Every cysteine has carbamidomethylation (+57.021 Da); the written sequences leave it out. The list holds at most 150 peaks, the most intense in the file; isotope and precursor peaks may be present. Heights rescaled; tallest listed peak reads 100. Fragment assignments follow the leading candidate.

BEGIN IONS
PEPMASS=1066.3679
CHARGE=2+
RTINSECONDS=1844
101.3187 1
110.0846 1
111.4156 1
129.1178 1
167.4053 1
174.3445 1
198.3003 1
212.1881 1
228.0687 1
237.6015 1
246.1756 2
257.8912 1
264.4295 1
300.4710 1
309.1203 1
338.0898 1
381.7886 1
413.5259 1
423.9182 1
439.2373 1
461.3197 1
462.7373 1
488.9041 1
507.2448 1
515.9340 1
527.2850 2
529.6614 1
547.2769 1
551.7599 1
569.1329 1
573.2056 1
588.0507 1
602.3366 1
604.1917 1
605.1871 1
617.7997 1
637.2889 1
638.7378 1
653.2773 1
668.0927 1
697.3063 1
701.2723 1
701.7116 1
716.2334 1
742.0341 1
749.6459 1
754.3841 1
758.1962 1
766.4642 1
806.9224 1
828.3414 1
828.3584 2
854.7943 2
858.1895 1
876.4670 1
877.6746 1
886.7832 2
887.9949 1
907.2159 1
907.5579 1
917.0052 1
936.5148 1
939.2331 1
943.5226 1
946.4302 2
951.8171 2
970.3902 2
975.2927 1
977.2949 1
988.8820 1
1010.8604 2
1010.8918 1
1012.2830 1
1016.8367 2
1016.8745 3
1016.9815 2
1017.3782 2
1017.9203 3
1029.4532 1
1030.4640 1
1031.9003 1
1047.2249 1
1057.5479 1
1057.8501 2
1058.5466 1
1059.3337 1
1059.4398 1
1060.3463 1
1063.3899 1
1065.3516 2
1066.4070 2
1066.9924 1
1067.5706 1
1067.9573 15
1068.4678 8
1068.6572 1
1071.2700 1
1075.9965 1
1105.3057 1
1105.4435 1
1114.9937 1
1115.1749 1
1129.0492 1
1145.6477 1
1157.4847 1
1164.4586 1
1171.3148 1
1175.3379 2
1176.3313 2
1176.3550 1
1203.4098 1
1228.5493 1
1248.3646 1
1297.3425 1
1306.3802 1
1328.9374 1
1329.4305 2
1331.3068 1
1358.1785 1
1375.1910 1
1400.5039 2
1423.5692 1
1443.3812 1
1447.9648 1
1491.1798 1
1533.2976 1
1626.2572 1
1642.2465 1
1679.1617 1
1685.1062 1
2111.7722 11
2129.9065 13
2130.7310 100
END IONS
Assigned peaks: 1057.8501 (prec-NH3++), 1175.3379 (b8+), 828.3584 (y6+), 886.7832 (y12++), 1176.3313 (b8+ isotope), 1016.8367 (y14++), 1400.5039 (y10+), 439.2373 (y3+), 1157.4847 (y9+), 697.3063 (y5+)
Sequence: VMEY[Phospho]EY[Phospho]EAEMEETYR (highly likely)
Elemental formula: C85H124N18O38P2S2; Precursor error: -1.3 ppm; Bonds covered: 8 of 14; Protein: YLP motif-containing protein 1 (YLPM1, P49750); Organism: Homo sapiens

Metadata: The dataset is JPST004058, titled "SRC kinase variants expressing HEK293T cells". Derived from Homo sapiens. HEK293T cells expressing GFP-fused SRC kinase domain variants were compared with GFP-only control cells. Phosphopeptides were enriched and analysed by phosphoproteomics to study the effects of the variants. Conditions of this sample: strain: HEK293T; material: cell lysate; extract: TiO2 phosphopeptide enrichment. Digestion protease: trypsin.